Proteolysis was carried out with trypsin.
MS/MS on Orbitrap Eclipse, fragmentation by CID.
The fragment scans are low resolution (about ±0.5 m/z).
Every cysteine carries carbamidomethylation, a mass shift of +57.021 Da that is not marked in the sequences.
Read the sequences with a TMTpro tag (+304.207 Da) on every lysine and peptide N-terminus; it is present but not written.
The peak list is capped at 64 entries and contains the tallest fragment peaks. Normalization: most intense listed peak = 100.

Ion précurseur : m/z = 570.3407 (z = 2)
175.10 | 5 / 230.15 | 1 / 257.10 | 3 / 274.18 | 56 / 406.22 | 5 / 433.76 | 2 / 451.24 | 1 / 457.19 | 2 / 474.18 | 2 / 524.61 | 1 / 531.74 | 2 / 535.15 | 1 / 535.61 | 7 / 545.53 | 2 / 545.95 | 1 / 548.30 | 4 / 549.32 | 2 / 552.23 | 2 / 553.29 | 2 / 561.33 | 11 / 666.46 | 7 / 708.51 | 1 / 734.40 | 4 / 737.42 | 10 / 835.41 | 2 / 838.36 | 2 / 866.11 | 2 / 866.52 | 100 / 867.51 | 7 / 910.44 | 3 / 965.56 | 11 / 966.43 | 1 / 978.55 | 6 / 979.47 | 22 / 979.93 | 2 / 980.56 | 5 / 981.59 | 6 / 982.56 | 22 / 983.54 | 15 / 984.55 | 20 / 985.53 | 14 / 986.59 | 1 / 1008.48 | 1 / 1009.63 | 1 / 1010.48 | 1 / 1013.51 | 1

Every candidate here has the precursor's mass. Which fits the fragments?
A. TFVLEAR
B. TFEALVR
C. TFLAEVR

It is C, TFLAEVR.

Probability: 0.99
Matched peaks: y1 at 175.10 | y2-NH3 at 257.10 | y2 at 274.18 | b1 at 406.22 | b2 at 553.29 | parent-H2O++ at 561.33 | b3 at 666.46 | y6 at 734.40 | b4 at 737.42 | b5 at 866.52 | b5 isotope at 867.51 | b6 at 965.56 | b6 isotope at 966.43